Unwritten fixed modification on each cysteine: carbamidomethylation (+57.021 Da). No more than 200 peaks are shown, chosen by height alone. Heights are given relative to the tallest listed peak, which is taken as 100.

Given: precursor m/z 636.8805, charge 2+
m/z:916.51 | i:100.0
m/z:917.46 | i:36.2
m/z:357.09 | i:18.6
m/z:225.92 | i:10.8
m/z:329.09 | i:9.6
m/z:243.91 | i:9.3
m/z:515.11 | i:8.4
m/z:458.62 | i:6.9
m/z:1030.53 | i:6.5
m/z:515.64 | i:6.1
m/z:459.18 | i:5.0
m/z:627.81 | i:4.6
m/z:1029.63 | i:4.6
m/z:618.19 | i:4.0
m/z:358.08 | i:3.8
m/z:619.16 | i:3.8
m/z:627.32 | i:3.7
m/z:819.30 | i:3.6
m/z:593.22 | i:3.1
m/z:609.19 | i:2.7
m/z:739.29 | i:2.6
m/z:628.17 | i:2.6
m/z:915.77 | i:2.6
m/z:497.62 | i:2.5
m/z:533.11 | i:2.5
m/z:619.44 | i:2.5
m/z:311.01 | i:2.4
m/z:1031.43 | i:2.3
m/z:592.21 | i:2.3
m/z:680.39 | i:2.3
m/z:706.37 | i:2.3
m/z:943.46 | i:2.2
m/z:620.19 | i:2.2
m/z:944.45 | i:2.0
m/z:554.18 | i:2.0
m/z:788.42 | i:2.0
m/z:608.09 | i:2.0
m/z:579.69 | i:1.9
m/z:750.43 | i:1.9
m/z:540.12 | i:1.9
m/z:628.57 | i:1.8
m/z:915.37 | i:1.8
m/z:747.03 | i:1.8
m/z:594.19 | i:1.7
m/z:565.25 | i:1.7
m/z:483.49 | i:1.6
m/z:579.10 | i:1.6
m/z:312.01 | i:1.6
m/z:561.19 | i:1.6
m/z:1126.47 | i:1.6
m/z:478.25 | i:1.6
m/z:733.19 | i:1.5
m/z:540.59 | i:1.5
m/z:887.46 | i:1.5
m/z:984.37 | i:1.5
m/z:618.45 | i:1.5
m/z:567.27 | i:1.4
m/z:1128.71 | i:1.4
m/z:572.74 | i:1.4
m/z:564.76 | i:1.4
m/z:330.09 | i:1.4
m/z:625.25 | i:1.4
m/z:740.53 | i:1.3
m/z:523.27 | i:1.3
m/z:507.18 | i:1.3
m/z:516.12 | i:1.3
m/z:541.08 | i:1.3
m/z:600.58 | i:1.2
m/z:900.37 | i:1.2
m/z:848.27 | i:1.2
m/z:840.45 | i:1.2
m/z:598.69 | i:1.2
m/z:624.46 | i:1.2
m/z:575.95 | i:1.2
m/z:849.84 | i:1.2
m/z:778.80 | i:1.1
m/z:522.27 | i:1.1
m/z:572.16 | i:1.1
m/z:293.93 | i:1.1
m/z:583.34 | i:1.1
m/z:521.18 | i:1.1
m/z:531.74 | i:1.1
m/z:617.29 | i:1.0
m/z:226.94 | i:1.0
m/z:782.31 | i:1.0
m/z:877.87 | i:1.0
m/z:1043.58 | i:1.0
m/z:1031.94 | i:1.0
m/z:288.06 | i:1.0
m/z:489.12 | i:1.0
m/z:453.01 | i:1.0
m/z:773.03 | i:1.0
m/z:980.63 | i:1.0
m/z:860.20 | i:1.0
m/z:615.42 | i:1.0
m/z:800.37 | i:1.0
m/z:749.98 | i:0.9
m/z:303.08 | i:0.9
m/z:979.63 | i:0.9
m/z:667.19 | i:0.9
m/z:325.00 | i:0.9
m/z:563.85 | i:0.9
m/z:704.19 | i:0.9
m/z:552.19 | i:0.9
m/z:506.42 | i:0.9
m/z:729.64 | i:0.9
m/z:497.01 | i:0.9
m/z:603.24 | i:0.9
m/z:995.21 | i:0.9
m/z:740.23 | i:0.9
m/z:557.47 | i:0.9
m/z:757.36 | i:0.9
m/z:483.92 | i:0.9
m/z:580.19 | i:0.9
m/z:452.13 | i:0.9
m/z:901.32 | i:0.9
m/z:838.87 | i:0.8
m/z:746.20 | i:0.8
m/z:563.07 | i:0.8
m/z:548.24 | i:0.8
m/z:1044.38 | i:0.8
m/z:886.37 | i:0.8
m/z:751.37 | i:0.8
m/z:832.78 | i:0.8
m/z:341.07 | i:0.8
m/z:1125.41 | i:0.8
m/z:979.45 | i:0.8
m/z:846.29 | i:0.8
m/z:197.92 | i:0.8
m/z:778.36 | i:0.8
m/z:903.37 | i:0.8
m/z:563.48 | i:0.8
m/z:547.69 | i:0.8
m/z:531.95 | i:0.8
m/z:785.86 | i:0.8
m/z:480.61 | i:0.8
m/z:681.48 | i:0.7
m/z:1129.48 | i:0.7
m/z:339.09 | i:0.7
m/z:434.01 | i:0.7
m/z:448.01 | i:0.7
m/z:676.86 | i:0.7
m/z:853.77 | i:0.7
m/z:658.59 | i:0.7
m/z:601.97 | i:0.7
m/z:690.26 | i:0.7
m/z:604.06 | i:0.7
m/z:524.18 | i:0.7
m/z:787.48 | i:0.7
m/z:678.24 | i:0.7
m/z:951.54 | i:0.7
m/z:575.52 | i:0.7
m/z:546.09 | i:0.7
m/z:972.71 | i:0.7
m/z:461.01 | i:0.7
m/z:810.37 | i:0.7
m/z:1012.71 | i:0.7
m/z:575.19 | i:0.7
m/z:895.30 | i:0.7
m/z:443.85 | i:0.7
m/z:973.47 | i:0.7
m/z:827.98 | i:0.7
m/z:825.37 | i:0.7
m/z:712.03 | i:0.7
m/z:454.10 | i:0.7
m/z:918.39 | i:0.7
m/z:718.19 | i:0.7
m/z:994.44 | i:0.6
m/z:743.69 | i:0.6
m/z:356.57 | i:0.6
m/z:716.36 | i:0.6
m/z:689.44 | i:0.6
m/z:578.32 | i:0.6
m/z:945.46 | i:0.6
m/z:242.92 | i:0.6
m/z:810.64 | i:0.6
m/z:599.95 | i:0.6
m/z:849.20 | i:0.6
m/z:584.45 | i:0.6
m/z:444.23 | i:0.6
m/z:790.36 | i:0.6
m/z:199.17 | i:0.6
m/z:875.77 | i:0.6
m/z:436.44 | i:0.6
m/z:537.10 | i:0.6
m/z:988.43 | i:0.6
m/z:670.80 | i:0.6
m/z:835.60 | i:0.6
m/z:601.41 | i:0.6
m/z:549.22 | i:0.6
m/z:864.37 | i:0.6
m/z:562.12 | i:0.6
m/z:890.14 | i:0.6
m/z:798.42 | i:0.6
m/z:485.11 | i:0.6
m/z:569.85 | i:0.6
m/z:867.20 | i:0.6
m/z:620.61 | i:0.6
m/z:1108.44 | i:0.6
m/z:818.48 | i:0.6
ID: GSVIPIIDLAFK
ID confidence: 0.99
Elemental formula: C61H101N13O16
Calculated monoisotopic mass: 1271.7489 Da
Precursor error: -1.9 ppm
Share of listed intensity explained: 51%
Backbone bonds with an ion: 5 of 11
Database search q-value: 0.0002
Stretches of unproven order: G1-V3, D8-K12
Explained peaks:
225.92 b(3)-H2O
243.91 b(3)
329.09 a(4)
357.09 b(4)
358.08 b(4) isotope
458.62 y(8) 2+
515.11 y(9) 2+
593.22 y(5)
627.81 precursor-H2O 2+
680.39 b(7)
681.48 b(7) isotope
706.37 y(6)
819.30 y(7)
916.51 y(8)
917.46 y(8) isotope
1029.63 y(9)

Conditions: Species: Rhizobium cf. leguminosarum. The sample: material: whole cell lysate; treatment: sulfoquinovose. The proteins underwent trypsin digestion. Instrument: LTQ Orbitrap Elite (fragmentation by CID). MS2 resolution: low (0.5 m/z tolerance).